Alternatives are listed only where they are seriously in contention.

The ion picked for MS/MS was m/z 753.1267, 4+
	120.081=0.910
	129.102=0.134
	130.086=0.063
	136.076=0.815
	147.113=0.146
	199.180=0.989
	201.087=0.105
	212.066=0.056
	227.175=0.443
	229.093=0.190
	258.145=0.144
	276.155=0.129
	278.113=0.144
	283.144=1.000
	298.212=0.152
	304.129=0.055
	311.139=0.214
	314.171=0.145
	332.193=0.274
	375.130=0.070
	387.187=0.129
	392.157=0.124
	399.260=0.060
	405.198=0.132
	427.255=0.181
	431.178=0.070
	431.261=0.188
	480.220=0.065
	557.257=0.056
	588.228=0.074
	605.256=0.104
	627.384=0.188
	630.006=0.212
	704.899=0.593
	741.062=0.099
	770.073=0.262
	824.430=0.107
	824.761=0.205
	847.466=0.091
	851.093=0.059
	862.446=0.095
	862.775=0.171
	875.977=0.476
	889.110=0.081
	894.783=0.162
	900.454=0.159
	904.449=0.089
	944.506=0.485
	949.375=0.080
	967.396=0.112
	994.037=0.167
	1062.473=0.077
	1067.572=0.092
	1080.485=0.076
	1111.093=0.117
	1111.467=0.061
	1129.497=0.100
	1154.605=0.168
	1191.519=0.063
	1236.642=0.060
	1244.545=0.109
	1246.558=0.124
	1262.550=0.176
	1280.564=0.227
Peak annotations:
* 120.081 = immonium F
* 129.102 = y1-H2O
* 130.086 = y1-NH3
* 136.076 = immonium Y
* 147.113 = y1
* 229.093 = NN internal
* 258.145 = y2-NH3
* 278.113 = YN internal
* 283.144 = a2
* 311.139 = b2
* 332.193 = y3
* 392.157 = YNN internal
* 431.261 = y4
* 627.384 = y6
* 630.006 = y18(3+)
* 704.899 = y13(2+)
* 741.062 = y21(3+)
* 770.073 = y22(3+)
* 824.430 = y23(3+)
* 824.761 = y23(3+) M+1
* 847.466 = y16(2+)
* 862.446 = y24(3+)
* 862.775 = y24(3+) M+1
* 875.977 = y17(2+)
* 900.454 = y25(3+)
* 944.506 = y18(2+)
* 994.037 = y19(2+)
* 1067.572 = y20(2+)
* 1111.093 = y21(2+)
* 1154.605 = y22(2+)
Best hit: FYNNYSSFVHGGLDAPNRETLPVVGQK
Probability correct: 99%
Mods: none; Formula: C136H201N37O41; Monoisotopic mass: 3008.4781 Da; Mass error: -0.1 ppm; Bond coverage: 15 of 26; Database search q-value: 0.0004; Order not shown by the fragments: F1-Y2, G12-D14, A15-L21, P22-V23, G25-Q26

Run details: The digest was prepared with trypsin. Instrument = Orbitrap Fusion.